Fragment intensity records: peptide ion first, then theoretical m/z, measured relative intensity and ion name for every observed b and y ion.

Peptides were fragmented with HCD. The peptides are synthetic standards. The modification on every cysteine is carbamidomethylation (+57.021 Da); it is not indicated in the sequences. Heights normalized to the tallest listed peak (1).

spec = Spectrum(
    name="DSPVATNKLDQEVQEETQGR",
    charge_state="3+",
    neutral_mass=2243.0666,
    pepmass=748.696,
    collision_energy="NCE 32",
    peak_list=[(175.119, 0.08, "y1"), (203.066, 0.09, "b2"), (232.140, 0.20, "y2"), (300.119, 0.15, "b3"), (360.199, 0.15, "y3"), (399.187, 0.14, "b4"), (424.199, 0.07, "y7++"), (461.247, 0.34, "y4"), (470.225, 0.09, "b5"), (473.733, 0.02, "y8++"), (571.272, 0.03, "b6"), (585.293, 0.04, "b11++"), (590.289, 0.47, "y5"), (602.284, 0.02, "y10++"), (649.815, 0.06, "b12++"), (716.339, 0.02, "y12++"), (719.332, 0.76, "y6"), (780.387, 0.13, "y13++"), (827.900, 0.01, "b15++"), (837.408, 0.11, "y14++"), (847.390, 1.00, "y7"), (887.932, 0.23, "y15++"), (923.451, 0.62, "y16++"), (926.494, 0.05, "b9"), (946.459, 0.41, "y8"), (972.985, 0.18, "y17++"), (1021.511, 0.18, "y18++"), (1041.521, 0.06, "b10"), (1075.501, 0.17, "y9"), (1169.580, 0.04, "b11"), (1203.560, 0.12, "y10"), (1298.622, 0.07, "b12"), (1318.587, 0.19, "y11"), (1397.691, 0.02, "b13"), (1431.671, 0.13, "y12"), (1559.766, 0.02, "y13")]
)

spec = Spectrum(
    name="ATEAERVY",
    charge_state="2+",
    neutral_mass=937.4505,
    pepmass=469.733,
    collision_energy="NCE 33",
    peak_list=[(173.092, 0.24, "b2"), (182.081, 0.20, "y1"), (281.150, 0.03, "y2"), (302.135, 0.04, "b3"), (434.214, 0.01, "y7++"), (437.251, 0.18, "y3"), (566.293, 0.28, "y4"), (637.330, 1.00, "y5"), (658.315, 0.07, "b6"), (757.384, 0.02, "b7"), (766.373, 1.00, "y6"), (867.421, 0.10, "y7")]
)

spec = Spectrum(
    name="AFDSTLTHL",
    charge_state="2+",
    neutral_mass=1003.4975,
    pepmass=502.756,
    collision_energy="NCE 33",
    peak_list=[(132.102, 0.21, "y1"), (219.113, 0.37, "b2"), (269.161, 1.00, "y2"), (334.140, 0.13, "b3"), (370.208, 0.45, "y3"), (483.293, 0.17, "y4"), (584.340, 0.15, "y5"), (671.372, 0.47, "y6"), (786.399, 0.90, "y7"), (933.468, 0.08, "y8")]
)

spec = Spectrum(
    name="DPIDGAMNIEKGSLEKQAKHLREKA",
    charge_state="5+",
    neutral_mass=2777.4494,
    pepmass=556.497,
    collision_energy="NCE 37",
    peak_list=[(213.087, 0.94, "b2"), (218.150, 0.19, "y2"), (326.171, 0.40, "b3"), (347.193, 0.06, "y3"), (377.222, 0.40, "y6++"), (403.579, 0.10, "y10+++"), (441.198, 0.14, "b4"), (441.269, 0.13, "y7++"), (476.788, 0.22, "y8++"), (498.219, 0.13, "b5"), (503.294, 0.25, "y4"), (532.306, 0.41, "y14+++"), (540.817, 0.27, "y9++"), (569.257, 0.19, "b6"), (575.004, 0.29, "y15+++"), (604.865, 0.41, "y10++"), (616.378, 0.41, "y5"), (618.018, 0.25, "y16+++"), (655.713, 0.24, "y17+++"), (669.386, 0.29, "y11++"), (693.727, 0.49, "y18+++"), (725.928, 0.14, "y12++"), (737.407, 0.36, "y19+++"), (753.437, 0.92, "y6"), (761.086, 0.14, "y20+++"), (769.444, 0.21, "y13++"), (780.094, 0.13, "y21+++"), (797.955, 1.00, "y14++"), (818.436, 0.24, "y22+++"), (862.002, 0.51, "y15++"), (881.532, 0.25, "y7"), (926.524, 0.43, "y16++"), (952.569, 0.27, "y8"), (983.066, 0.14, "y17++"), (1040.087, 0.10, "y18++"), (1080.627, 0.16, "y9")]
)

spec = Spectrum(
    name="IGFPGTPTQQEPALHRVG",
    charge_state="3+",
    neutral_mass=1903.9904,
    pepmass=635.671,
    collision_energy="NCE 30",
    peak_list=[(171.113, 0.12, "b2"), (175.108, 0.02, "y2"), (291.180, 0.01, "y5++"), (318.181, 0.08, "b3"), (331.209, 0.06, "y3"), (375.224, 0.19, "y7++"), (415.234, 0.01, "b4"), (439.746, 0.01, "y8++"), (468.268, 0.12, "y4"), (472.255, 0.02, "b5"), (567.804, 0.01, "y10++"), (573.303, 0.04, "b6"), (581.352, 0.06, "y5"), (618.328, 0.05, "y11++"), (652.389, 0.04, "y6"), (666.855, 0.53, "y12++"), (717.378, 0.09, "y13++"), (745.889, 0.15, "y14++"), (749.442, 0.45, "y7"), (794.416, 1.00, "y15++"), (867.950, 0.04, "y16++"), (878.484, 0.09, "y8"), (896.460, 0.06, "y17++"), (1006.543, 0.07, "y9"), (1134.601, 0.03, "y10"), (1235.649, 0.01, "y11"), (1332.702, 0.05, "y12")]
)

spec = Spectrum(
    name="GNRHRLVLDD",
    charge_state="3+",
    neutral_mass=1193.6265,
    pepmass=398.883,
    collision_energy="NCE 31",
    peak_list=[(134.045, 0.43, "y1"), (249.072, 0.15, "y2"), (311.170, 0.21, "b5++"), (328.173, 0.03, "b3"), (367.712, 0.28, "b6++"), (417.246, 0.91, "b7++"), (473.788, 0.38, "b8++"), (512.288, 0.02, "y8++"), (531.302, 1.00, "b9++")]
)

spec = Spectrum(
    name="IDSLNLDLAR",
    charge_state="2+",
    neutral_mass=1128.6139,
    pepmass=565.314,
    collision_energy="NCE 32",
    peak_list=[(175.119, 0.15, "y1"), (229.118, 0.46, "b2"), (246.156, 0.07, "y2"), (316.150, 0.28, "b3"), (359.240, 0.35, "y3"), (474.267, 0.39, "y4"), (543.277, 0.04, "b5"), (587.351, 0.39, "y5"), (701.394, 0.98, "y6"), (814.478, 0.27, "y7"), (884.472, 0.05, "b8"), (901.510, 1.00, "y8"), (1016.537, 0.89, "y9")]
)